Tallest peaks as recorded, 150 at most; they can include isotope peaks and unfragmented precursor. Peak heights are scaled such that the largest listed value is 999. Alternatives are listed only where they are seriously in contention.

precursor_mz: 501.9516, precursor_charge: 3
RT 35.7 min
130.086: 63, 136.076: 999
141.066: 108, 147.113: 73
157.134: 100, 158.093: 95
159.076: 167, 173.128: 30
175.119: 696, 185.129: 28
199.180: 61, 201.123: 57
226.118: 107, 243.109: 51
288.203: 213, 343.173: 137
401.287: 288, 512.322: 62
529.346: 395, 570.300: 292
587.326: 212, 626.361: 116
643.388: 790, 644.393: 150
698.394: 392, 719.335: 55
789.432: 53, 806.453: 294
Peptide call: GERINKYNQLLR
Certainty: 99%
Error: +0.8 ppm
Backbone bonds with an ion: 8 of 11
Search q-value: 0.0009
Precursor neutral mass: 1502.833 Da
Identified fragments: 175.119 -> y1 +R, 288.203 -> y2 +L, 401.287 -> y3 +L, 529.346 -> y4 +Q, 643.388 -> y5 +N, 806.453 -> y6 +Y, 343.173 -> b3 +GER, 570.300 -> b5 +IN, 698.394 -> b6 +K, 158.093 -> y1-NH3, 512.322 -> y4-NH3, 626.361 -> y5-NH3, 789.432 -> y6-NH3, 159.076 -> a2, 243.109 -> internal NQ, 136.076 -> Y immonium, 644.393 -> y5 iso1

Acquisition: Peptides were generated by digestion with trypsin. Instrument for these spectra: Q Exactive.